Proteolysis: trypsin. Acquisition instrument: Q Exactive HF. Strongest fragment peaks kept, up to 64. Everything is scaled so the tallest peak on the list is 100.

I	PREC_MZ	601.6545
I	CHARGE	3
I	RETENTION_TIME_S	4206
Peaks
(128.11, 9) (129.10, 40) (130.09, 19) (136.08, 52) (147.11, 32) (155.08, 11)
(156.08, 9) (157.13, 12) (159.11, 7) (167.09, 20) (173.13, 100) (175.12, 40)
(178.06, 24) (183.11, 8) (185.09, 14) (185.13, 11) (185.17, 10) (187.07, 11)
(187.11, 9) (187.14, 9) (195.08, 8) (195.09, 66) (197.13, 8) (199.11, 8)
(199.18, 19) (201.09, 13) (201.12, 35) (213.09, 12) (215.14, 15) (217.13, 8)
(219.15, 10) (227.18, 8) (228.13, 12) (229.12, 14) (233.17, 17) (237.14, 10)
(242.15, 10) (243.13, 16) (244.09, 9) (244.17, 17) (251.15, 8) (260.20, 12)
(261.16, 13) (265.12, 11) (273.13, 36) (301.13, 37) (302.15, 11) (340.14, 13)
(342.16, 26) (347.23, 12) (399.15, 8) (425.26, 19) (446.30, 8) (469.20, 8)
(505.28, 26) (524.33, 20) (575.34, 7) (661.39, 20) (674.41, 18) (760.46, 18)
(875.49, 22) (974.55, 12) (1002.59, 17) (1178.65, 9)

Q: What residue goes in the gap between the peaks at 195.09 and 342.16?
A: The residue mass of phenylalanine (F) is 147.07, which matches the gap of 147.07.

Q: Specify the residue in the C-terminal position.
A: Arginine (R)

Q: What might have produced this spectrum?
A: GHFVSPGFVDVHVHLR, 0.99

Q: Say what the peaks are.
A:
175.12 y1
425.26 y3
524.33 y4
661.39 y5
760.46 y6
875.49 y7
974.55 y8
1178.65 y10
195.09 b2
342.16 b3
167.09 a2
302.15 int. PGF